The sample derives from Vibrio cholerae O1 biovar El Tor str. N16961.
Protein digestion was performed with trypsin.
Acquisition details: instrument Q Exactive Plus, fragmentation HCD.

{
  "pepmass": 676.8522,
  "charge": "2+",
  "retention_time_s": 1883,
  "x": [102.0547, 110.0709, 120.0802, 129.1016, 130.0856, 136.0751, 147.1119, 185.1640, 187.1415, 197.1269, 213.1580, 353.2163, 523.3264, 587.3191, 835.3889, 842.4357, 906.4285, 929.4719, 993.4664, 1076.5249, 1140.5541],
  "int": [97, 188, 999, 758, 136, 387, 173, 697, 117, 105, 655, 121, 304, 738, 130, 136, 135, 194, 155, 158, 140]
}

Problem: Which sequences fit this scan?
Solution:
* VLFSATM[+15.9949]PPM[+15.9949]VK (99%)

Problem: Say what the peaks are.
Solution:
  120.0802 immonium F
  129.1016 y1-H2O
  587.3191 y5
  185.1640 a2
  213.1580 b2
  929.4719 y9-CH4SO
  147.1119 y1
  993.4664 y9
  1140.5541 y10
  842.4357 y8-CH4SO
  130.0856 y1-NH3
  906.4285 y8
  835.3889 y7

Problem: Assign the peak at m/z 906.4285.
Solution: At m/z 906.4285: y8, corresponding to the last 8 residues (ATMPPMVK), charge 1+.

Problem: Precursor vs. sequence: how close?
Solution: Compared with the calculated m/z (676.8513), the error amounts to +1.4 ppm.